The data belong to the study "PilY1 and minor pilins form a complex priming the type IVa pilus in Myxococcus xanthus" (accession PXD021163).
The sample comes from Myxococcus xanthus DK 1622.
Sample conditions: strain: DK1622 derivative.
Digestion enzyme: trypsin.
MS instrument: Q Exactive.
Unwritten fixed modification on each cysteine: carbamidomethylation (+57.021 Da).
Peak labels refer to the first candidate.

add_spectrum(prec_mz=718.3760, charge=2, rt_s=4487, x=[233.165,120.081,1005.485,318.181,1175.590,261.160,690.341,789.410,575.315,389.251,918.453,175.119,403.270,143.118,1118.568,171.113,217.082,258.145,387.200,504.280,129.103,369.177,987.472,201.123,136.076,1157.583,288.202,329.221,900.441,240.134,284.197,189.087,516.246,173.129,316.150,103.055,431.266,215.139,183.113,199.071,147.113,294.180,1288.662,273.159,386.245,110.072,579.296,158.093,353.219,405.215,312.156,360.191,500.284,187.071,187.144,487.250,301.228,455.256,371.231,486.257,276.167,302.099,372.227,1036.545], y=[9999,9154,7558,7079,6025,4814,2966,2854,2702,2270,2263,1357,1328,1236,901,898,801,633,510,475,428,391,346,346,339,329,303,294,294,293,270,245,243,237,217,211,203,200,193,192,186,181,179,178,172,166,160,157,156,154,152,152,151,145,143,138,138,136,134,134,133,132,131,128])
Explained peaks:
175.119	y1 +R
288.202	y2 +L
389.251	y3 +T
504.280	y4 +D
575.315	y5 +A
690.341	y6 +D
789.410	y7 +V
918.453	y8 +E
1005.485	y9 +S
1118.568	y10 +L
1175.590	y11 +G
261.160	b2 +FL
318.181	b3 +G
431.266	b4 +L
158.093	y1-NH3
372.227	y3-NH3
487.250	y4-NH3
900.441	y8-H2O
987.472	y9-H2O
1157.583	y11-H2O
579.296	y11-H2O²⁺
500.284	b5-H2O
233.165	a2
403.270	a4
143.118	int. LG-CO
171.113	int. LG
173.129	int. LS-CO
183.113	int. LS-H2O
187.071	int. DA
187.144	int. TL-CO
189.087	int. SE-CO
199.071	int. SE-H2O
201.123	int. LS
215.139	int. TL
217.082	int. SE
240.134	int. GLS-H2O
258.145	int. GLS
284.197	int. LGL
302.099	int. DAD
316.150	int. SEV
371.231	int. LGLS
120.081	imm F
Candidate: FLGLSEVDADTLR, probability 99%
Calculated monoisotopic mass: 1434.7355 Da; Precursor error: +1.4 ppm; Share of listed intensity explained: 94%; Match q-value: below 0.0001; Species: Myxococcus xanthus